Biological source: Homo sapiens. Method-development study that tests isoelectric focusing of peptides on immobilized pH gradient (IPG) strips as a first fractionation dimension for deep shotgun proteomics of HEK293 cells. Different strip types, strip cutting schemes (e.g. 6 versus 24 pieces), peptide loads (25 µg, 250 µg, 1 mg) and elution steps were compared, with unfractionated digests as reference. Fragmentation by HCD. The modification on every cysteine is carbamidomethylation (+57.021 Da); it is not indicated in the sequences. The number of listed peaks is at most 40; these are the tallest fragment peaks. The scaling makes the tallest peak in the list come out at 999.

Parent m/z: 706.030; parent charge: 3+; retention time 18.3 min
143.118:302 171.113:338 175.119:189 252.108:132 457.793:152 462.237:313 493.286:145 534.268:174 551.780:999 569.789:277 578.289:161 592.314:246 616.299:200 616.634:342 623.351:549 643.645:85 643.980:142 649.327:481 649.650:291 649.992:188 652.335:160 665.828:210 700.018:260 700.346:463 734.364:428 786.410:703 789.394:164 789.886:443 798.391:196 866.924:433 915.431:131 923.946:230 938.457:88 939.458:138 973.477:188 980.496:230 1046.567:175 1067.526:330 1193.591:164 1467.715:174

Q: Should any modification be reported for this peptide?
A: None.

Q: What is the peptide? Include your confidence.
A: AVVNHQGTLESGHYTSFIR
P(correct): 90%

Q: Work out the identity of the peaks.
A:
y1 175.12
y5 623.35
y6 786.41
y7++ 462.24
y8 980.50
y9 1067.53
y9++ 534.27
y13 1467.72
y13++ 734.36
y14++ 798.39
y15++ 866.92
y16++ 923.95
y16+++ 616.30
y17++ 973.48
b2 171.11
b12 1193.59
b13++ 665.83
y14-NH3++ 789.89
y16-NH3++ 915.43
b8-H2O 789.39
a2 143.12
precursor-H2O+++ 700.02
precursor-NH3+++ 700.35
internal NH 252.11
y16+++ M+1 616.63